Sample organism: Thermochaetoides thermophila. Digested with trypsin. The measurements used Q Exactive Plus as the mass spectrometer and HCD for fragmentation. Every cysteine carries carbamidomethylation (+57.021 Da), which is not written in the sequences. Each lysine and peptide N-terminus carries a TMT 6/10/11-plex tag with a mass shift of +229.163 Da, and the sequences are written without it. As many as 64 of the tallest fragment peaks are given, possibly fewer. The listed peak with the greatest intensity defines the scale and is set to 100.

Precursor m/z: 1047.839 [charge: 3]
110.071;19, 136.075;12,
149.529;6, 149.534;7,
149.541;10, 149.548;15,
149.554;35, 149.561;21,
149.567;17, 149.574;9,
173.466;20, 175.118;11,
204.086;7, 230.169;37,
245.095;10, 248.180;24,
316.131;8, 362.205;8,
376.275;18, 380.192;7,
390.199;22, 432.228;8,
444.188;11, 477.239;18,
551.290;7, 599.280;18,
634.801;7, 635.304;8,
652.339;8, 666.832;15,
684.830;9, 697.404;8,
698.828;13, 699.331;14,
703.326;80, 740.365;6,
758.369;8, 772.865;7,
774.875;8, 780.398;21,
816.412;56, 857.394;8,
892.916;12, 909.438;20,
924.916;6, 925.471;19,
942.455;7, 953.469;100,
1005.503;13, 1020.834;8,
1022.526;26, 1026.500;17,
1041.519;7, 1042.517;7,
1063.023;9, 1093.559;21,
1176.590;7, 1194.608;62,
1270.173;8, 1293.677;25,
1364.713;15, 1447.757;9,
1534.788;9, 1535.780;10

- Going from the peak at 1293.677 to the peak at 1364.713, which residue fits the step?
  The step is 71.036; alanine (A) has residue mass 71.037 and matches it.

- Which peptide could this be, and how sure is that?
  CPTDLHPM[+15.9949]AQFSM[+15.9949]AVTALEQTSAFAR, 99%

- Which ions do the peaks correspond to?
  - b6+, 953.469
- b4+, 703.326
- y11+, 1194.608
- b5+, 816.412
- whole tag, 230.169
- y9+, 1022.526
- y12+, 1293.677
- b1+, 390.199
- y10+, 1093.559
- y7+, 780.398
- y8+, 909.438
- immonium H, 110.071
- a6+, 925.471
- b6++, 477.239
- b8++, 599.280
- precursor-CH4SO+++, 1026.500
- y13+, 1364.713
- b10++ 13C, 699.331
- y9-NH3+, 1005.503
- b10++, 698.828
- int(PM[+15.9949]AQ), 444.188
- y1+, 175.118
- int(PM[+15.9949]), 245.095
- y15-CH4SO+ 13C, 1535.780
- y14-CH4SO+, 1447.757
- y15-CH4SO+, 1534.788
- int(PM[+15.9949]A), 316.131
- a1+, 362.205
- b9++ 13C, 635.304
- y6+, 652.339
- y11-H2O+, 1176.590
- y5+, 551.290
- b9++, 634.801
- b14++, 924.916

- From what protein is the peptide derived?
  Citrate synthase (CTHT_0008530, G0S029, Chaetomium thermophilum), residues 167 to 192.